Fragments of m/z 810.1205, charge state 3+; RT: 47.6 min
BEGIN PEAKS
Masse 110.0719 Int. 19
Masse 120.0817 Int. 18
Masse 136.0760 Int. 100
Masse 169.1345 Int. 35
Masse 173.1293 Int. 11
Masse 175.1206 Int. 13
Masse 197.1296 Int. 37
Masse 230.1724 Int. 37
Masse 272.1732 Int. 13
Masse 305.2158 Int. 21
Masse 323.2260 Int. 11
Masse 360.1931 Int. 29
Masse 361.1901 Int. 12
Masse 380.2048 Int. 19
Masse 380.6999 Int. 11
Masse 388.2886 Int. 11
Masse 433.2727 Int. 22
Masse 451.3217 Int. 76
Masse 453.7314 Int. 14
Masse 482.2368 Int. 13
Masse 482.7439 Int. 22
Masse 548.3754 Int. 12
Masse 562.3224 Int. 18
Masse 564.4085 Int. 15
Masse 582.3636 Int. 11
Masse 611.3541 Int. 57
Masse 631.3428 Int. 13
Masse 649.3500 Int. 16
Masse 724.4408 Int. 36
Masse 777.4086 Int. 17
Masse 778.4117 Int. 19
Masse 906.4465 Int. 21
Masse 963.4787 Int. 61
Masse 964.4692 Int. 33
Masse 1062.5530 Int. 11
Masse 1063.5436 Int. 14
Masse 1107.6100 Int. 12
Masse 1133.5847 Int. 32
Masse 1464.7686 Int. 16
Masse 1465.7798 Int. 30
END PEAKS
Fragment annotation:
- imm. Y, 136.08
- internal PV-28, 169.13
- internal PV, 197.13
- tag ion, 305.22
- internal PVY, 360.19
- b1, 433.27
- y1, 451.32
- b2, 562.32
- y2, 611.35
- b3-18, 631.34
- b3, 649.35
- y3, 724.44
- b4, 777.41
- b5, 906.45
- b6, 963.48
- b7, 1062.55
- b8, 1133.58
Candidate: [+304.2071]-QESQEGVALPVYVIC[+57.0215]K[+304.2071]
P(correct): 99%
Not ruled out: none
Modified residues: a TMTpro tag on the N-terminus, carbamidomethylation on C15 and a TMTpro tag on K16 | Precursor mass error: +2.8 ppm | Backbone bonds with an ion: 11 of 15 | Protein match: Adenylyltransferase and sulfurtransferase MOCS3 (Mocs3, A2BDX3) | Species: Mus musculus | Stretches of unproven order: L9-V13

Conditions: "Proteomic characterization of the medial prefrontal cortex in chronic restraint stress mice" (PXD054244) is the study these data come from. The sample comes from Mus musculus. The sample: material: medial prefrontal cortex. Digestion: trypsin. What were the spectra measured on? Orbitrap Fusion Lumos.